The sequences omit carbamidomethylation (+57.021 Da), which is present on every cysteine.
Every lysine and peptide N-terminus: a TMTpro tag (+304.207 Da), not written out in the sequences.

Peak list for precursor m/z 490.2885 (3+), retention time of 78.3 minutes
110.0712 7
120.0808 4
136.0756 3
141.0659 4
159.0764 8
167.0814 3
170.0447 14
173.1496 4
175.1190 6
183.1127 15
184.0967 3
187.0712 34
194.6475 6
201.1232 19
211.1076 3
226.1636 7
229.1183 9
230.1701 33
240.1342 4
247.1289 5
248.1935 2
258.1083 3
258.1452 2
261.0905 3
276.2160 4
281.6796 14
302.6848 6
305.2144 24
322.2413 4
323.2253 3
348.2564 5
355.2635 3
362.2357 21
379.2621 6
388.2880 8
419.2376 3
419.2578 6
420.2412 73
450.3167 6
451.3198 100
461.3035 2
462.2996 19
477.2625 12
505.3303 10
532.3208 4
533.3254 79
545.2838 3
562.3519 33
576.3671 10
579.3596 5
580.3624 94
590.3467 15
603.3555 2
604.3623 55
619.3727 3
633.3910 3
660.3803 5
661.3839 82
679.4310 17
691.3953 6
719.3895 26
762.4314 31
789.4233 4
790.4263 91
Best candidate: DLAGEVEK
How sure: very high
Not ruled out: none found
Mods: only the fixed ones
Elemental formula: C52[13C]14H111N11[15N]4O21
Theoretical neutral mass: 1467.8430 Da
Mass error: +0.5 ppm
Intensity explained: 73%
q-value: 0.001
Stretches of unproven order: none
Peak annotations:
159.0764  internal GE-CO
187.0712  internal GE
201.1232  internal EV-CO
211.1076  internal EV-H2O
226.1636  y1 2+
229.1183  internal EV
258.1083  internal AGE
281.6796  y2-H2O 2+
305.2144  whole tag
420.2412  b1
451.3198  y1
505.3303  a2
533.3254  b2
562.3519  y2-H2O
576.3671  a3
580.3624  y2
604.3623  b3
633.3910  a4
661.3839  b4
679.4310  y3
762.4314  a5
790.4263  b5

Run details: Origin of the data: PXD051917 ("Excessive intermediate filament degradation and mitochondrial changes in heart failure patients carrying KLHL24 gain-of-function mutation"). Sample organism: Homo sapiens. Cleaved with trypsin. Data were collected with HCD fragmentation on Orbitrap Exploris 480.